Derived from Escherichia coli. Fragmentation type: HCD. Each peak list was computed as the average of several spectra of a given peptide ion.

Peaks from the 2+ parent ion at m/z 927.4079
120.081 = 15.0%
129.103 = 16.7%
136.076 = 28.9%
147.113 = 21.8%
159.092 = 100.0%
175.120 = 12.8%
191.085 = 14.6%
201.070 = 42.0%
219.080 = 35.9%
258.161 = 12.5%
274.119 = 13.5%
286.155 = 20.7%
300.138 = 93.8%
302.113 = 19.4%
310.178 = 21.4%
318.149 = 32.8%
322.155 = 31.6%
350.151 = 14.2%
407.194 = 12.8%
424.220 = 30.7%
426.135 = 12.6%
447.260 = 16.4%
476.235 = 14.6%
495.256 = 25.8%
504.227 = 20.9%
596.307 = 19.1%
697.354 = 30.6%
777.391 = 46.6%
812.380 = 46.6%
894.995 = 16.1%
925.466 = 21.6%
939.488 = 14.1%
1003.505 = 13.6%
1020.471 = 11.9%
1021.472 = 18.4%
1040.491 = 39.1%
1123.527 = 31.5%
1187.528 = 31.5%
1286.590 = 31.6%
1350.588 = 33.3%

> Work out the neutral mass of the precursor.
The value is 1852.801 Da, the product of (m/z − 1.00728) and 2.

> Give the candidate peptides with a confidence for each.
MSVWYM[Oxidation]DIDTTANYK
Assignment confidence: confident

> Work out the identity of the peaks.
147.11 is y1, 310.18 is y2, 424.22 is y3, 495.26 is y4, 596.31 is y5, 697.35 is y6, 812.38 is y7, 925.47 is y8, 1040.49 is y9, 1187.53 is y10, 1350.59 is y11, 219.08 is b2, 318.15 is b3, 504.23 is b4, 129.10 is y1-18, 407.19 is y3-17, 1123.53 is y10-64, 1286.59 is y11-64, 201.07 is b2-18, 300.14 is b3-18, 191.09 is a2, 476.24 is a4, 258.16 is internal VW-28, 286.16 is internal VW, 322.16 is internal WY-28, 350.15 is internal WY, 426.14 is internal YM[Oxidation]D, 136.08 is Y immonium, 159.09 is W immonium

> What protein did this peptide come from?
Outer membrane protein W (ompW, P0A915), residues 173 to 187.